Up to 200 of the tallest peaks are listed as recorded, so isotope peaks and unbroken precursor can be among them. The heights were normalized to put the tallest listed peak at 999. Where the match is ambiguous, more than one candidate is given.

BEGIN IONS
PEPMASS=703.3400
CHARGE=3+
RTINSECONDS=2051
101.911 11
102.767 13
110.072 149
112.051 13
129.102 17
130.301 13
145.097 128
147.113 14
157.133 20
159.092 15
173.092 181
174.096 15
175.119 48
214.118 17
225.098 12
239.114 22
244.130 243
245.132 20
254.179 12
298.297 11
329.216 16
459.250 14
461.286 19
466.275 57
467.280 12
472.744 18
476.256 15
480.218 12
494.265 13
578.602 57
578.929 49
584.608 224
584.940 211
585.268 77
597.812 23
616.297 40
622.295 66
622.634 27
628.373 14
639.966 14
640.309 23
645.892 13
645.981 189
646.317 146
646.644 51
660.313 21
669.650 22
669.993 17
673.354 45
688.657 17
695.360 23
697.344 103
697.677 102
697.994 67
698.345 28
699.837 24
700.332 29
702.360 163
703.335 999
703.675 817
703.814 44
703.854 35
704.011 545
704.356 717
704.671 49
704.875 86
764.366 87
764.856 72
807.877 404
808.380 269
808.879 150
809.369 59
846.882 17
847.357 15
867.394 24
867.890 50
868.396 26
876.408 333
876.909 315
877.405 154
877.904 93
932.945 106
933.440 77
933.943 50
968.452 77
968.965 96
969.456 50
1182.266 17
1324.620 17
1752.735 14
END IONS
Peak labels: immonium H at 110.07, a2 at 145.10, b2 at 173.09, b2 M+1 at 174.10, y1 at 175.12, HS internal at 225.10, HT internal at 239.11, b3 at 244.13, b3 M+1 at 245.13, a5 at 466.28, a5 M+1 at 467.28, y7(2+) at 472.74, b5-18 at 476.26, b5 at 494.27, y16(3+) at 645.98, y16(3+) M+1 at 646.32, y5 at 673.35, precursor-18(3+) at 697.34, precursor-18(3+) M+1 at 697.68, y11(2+) at 699.84, y11(2+) M+1 at 700.33, y12(2+) at 764.37, y13(2+) at 807.88, y13(2+) M+1 at 808.38, y13(2+) M+2 at 808.88, b15(2+) at 846.88, y14-18(2+) at 867.39, y14-17(2+) at 867.89, y14-17(2+) M+1 at 868.40, y14(2+) at 876.41, y14(2+) M+1 at 876.91, y14(2+) M+2 at 877.41, y14(2+) M+3 at 877.90, y15(2+) at 932.95, y15(2+) M+1 at 933.44, y15(2+) M+2 at 933.94, y16(2+) at 968.45
Rank 1: TAALHSESHTERDQEIQR, probability 99%
Calculated mass: 2107.0043 Da
Precursor mass error: -2.9 ppm
Explained intensity: 43%
Protein match: Liprin-beta-2 (PPFIBP2, Q8ND30)
Location: 264-281
Protein's organism: Homo sapiens

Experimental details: This sample is of Homo sapiens origin. Tandem mass spectra were obtained by HCD.